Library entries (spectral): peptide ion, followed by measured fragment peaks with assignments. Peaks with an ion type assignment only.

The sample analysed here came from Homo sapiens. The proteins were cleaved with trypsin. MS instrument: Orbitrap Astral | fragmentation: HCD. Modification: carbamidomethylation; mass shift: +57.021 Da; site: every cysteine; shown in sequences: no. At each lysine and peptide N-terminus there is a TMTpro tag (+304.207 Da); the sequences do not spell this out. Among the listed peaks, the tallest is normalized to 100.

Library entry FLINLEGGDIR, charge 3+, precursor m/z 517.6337
175.1188  18 (y_1) / 200.1390  17 (int(IN-CO)) / 228.1337  10 (int(IN)) / 230.0765  4 (int(GGD)) / 271.1763  6 (y_2-NH3) / 288.2025  100 (y_2)
305.2141  11 (whole tag) / 424.2872  4 (a_1) / 452.2820  56 (b_1) / 500.2445  5 (y_5-NH3) / 537.3713  12 (a_2) / 565.3658  95 (b_2)
628.3022  6 (y_6-H2O) / 646.3142  43 (y_6) / 650.4543  4 (a_3) / 678.4514  37 (b_3) / 759.3974  13 (y_7) / 764.4952  5 (a_4)
792.4939  38 (b_4) / 856.4189  4 (y_8-NH3) / 873.4406  12 (y_8)
Probability: 99%